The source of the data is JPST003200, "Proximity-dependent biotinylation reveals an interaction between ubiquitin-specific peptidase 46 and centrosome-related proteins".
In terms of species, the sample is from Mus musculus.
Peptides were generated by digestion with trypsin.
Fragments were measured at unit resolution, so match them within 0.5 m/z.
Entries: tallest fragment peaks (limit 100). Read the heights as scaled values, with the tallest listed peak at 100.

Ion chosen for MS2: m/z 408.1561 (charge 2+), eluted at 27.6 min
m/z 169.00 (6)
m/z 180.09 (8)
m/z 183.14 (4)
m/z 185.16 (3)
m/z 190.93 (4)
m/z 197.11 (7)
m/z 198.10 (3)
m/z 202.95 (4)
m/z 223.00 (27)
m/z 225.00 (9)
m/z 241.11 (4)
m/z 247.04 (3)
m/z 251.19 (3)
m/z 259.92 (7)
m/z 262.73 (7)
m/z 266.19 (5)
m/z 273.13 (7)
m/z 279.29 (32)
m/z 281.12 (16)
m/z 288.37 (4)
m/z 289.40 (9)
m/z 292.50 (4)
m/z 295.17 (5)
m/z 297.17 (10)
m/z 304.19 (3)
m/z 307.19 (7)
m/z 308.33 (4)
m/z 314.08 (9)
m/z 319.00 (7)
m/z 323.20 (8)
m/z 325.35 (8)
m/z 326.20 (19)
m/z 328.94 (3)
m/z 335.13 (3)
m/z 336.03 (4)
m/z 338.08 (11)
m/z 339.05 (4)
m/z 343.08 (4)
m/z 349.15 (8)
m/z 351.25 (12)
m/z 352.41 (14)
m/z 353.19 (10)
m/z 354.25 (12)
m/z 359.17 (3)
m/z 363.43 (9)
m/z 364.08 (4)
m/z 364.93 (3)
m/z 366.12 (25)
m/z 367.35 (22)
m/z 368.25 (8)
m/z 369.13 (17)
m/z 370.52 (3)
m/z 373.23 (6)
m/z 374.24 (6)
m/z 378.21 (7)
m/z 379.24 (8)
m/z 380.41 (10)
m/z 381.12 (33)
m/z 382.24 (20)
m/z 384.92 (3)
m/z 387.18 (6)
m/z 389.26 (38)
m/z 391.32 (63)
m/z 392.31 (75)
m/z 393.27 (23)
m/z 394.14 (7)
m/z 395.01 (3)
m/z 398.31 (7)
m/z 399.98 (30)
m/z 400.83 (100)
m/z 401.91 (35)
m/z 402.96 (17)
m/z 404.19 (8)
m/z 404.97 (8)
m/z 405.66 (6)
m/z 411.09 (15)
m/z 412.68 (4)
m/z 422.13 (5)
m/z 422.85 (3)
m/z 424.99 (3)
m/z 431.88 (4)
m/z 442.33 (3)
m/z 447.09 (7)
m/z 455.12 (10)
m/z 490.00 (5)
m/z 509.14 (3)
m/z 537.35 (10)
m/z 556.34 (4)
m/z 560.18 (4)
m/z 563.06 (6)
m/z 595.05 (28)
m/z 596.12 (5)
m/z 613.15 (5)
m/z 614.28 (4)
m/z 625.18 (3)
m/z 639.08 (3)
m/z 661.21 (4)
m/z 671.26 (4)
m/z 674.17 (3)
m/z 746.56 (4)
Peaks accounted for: nothing assigned
Peptide call: no confident match